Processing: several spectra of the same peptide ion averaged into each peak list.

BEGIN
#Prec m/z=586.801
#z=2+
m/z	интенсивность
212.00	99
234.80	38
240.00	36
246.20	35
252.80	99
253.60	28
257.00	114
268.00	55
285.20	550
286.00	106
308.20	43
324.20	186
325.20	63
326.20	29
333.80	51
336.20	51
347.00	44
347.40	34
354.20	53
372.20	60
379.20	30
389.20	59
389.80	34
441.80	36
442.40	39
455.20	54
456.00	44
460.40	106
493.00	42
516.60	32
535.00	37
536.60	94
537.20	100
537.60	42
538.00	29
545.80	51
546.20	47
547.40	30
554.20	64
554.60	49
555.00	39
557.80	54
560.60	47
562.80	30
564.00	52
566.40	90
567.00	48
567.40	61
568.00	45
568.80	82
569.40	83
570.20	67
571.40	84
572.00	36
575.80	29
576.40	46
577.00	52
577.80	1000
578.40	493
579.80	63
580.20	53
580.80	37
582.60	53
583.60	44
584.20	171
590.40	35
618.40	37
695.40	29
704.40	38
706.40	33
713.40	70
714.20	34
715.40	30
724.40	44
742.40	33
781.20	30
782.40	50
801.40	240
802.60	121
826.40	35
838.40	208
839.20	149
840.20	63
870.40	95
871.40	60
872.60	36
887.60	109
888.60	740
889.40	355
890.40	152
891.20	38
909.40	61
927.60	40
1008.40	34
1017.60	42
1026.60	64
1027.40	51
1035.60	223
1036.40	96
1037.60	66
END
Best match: HFSPDELTVK (near certain, 99%)
Modifications: none
Molecular formula: C53H81N13O17
Intensity explained: 49%
Residues the ladder does not order: none
Peaks accounted for:
246.20	y(2)
257.00	a(2)
285.20	b(2)
347.40	y(3)
354.20	b(3)-H2O
372.20	b(3)
442.40	y(4)-H2O
460.40	y(4)
566.40	b(5)-H2O
571.40	y(5)-H2O
577.80	prec-H2O++
584.20	b(5)
695.40	b(6)-H2O
704.40	y(6)
713.40	b(6)
801.40	y(7)
802.60	y(7) M+1
826.40	b(7)
888.60	y(8)
889.40	y(8) M+1
909.40	b(8)-H2O
927.60	b(8)
1017.60	y(9)-H2O
1026.60	b(9)
1027.40	b(9) M+1
1035.60	y(9)
1036.40	y(9) M+1

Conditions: Organism: Danio rerio. Ion dissociation was performed by CID. The fragment scans are low resolution (about ±0.5 m/z).